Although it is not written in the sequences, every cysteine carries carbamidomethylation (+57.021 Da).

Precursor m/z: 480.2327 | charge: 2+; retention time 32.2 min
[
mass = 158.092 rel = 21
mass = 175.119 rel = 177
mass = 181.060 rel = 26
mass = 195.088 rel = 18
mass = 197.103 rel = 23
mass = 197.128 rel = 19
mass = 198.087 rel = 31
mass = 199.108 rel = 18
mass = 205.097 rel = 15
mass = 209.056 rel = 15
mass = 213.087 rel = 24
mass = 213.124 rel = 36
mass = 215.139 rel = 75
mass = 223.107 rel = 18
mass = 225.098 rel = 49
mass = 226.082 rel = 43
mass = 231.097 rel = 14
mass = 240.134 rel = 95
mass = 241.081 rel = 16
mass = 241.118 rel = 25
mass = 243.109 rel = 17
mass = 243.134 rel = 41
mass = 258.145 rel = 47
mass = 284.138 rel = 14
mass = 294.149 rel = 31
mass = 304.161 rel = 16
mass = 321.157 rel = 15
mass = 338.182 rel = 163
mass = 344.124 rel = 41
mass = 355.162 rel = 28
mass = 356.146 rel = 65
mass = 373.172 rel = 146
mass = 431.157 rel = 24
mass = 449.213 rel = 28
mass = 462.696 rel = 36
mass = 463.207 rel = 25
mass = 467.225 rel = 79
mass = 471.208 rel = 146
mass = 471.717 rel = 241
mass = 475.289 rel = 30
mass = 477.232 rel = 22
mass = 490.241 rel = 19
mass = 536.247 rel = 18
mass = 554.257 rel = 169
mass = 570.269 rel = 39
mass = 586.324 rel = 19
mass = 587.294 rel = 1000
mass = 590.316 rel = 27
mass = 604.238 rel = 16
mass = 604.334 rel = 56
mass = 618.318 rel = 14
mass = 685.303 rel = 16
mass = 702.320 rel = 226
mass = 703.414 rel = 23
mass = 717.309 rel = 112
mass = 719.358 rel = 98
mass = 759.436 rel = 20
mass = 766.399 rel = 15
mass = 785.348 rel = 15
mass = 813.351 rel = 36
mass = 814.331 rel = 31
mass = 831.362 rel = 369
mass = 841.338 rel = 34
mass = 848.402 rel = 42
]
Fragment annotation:
ion	m/z
y1	175.12
y2	304.16
y3	490.24
y4	587.29
y4²⁺	294.15
y5	702.32
y6	831.36
b2	258.15
b3	373.17
b6	785.35
y1-NH3	158.09
y4-NH3	570.27
y6-H2O	813.35
y6-NH3	814.33
b2-H2O	240.13
b2-NH3	241.12
b3-H2O	355.16
b3-NH3	356.15
precursor-NH3²⁺	471.72
DP internal	213.09
PW internal	284.14
Best candidate: KEDPWER
Posterior probability: 0.99
Modifications: none | Theoretical neutral mass: 958.4508 Da | Matched intensity: 60% | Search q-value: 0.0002 | Measured neutral mass: 958.451 Da | Specificity: one end was not made by the enzyme

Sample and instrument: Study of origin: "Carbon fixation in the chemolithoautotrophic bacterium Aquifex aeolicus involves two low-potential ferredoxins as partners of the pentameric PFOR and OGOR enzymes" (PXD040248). Species sampled: Aquifex aeolicus. Conditions of this sample: strain: VF5; material: cells; medium: SME mineral medium with thiosulfate under H2/CO2; time: late exponential phase; extract: total protein extract (5% SDS), S-Trap digestion. The proteins underwent trypsin digestion. Data were collected with HCD fragmentation on Q Exactive.